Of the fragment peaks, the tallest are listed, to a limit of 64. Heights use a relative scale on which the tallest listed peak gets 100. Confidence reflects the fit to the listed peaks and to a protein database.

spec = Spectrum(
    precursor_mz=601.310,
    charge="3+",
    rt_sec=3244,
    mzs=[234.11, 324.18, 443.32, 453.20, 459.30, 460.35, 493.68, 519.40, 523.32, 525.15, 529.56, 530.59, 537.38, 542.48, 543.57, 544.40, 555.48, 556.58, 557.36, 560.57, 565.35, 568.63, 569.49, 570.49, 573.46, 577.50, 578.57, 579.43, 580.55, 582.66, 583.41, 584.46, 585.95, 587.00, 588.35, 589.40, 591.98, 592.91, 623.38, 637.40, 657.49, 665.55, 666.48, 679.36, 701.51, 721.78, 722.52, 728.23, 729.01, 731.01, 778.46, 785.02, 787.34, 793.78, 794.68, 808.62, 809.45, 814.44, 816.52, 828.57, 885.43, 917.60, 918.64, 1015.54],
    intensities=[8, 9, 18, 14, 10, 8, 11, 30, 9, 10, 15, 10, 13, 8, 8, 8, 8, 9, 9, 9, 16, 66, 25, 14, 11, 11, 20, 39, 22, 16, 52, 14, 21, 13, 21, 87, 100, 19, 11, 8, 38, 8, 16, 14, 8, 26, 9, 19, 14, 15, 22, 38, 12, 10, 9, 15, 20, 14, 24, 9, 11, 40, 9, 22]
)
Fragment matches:
- 234.11: y2
- 588.35: y5
- 701.51: y6
- 816.52: y7
- 917.60: y8
- 459.30: y8(2+)
- 666.48: y12(2+)
- 731.01: y13(2+)
- 787.34: y14(2+)
- 814.44: b7
- 885.43: b8
- 493.68: b9(2+)
- 785.02: b14(2+)
- 657.49: y12-H2O(2+)
- 324.18: b3-H2O
- 453.20: b4-H2O
- 918.64: y8 13C
ID: EVLEN[Deamidated]NNATDIQIISK
Confidence: toss-up, 50%
Other contenders: EVLENN[Deamidated]NATDIQIISK [long shot, 25%]; EVLENNN[Deamidated]ATDIQIISK [long shot, 20%]
Observed mass: 1800.908 Da

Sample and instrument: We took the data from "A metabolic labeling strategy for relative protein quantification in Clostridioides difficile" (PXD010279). The sample is from Clostridioides difficile 630. Recorded for this sample: strain: 630Δerm; material: cells; extract: cytosolic protein fraction; medium: brain heart infusion (BHI) complex medium; time: early stationary phase; internal standard: 15N-labelled cells grown on 15N-CDCM. Enzymatic digestion was performed using trypsin. The spectra come from LTQ Orbitrap Velos, and fragmentation was by CID. Low-resolution MS/MS; allow 0.5 m/z on fragment masses.